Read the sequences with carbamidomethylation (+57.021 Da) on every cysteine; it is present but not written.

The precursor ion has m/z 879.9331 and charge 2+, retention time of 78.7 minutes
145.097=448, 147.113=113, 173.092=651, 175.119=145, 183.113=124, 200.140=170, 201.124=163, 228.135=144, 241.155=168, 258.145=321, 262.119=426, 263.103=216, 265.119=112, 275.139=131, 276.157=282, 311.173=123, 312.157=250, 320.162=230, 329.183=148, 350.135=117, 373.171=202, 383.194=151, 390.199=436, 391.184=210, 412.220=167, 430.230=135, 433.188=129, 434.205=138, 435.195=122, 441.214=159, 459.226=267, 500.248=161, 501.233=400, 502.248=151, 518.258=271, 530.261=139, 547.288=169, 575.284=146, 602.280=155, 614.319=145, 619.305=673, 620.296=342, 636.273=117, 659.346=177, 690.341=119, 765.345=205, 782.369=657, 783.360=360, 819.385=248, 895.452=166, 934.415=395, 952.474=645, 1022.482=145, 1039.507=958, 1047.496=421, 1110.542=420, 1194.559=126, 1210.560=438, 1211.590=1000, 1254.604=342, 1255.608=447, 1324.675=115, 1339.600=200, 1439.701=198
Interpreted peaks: 147.113: y1, 276.157: y2, 390.199: y3, 518.258: y4, 619.305: y5, 782.369: y6, 895.452: y7, 952.474: y8, 1039.507: y9, 1110.542: y10, 1211.590: y11, 1324.675: y12, 1439.701: y13, 173.092: b2, 320.162: b3, 258.145: y2-H2O, 373.171: y3-NH3, 500.248: y4-H2O, 501.233: y4-NH3, 602.280: y5-NH3, 765.345: y6-NH3, 1022.482: y9-NH3, 1194.559: y11-NH3, 530.261: b5-H2O, 145.097: a2, 263.103: internal FN(deam), 265.119: internal YT, 329.183: internal ASGI
ID: TAFN(deam)LTASGIYTQNEK [good]; TAFNLTASGIYTQNEK selected as M+1 [speculative]
The extra dalton could be deamidation or an isotope peak.
Molecular formula: C77H119N19O28
Matched intensity: 56%
Cleavages seen: 14 of 15
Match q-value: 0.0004
Protein match: Cytosol aminopeptidase (g.22067, A0A1B6F8M8)
Protein positions: 418-433

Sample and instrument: The protease used was trypsin. MS used: Orbitrap Fusion Lumos.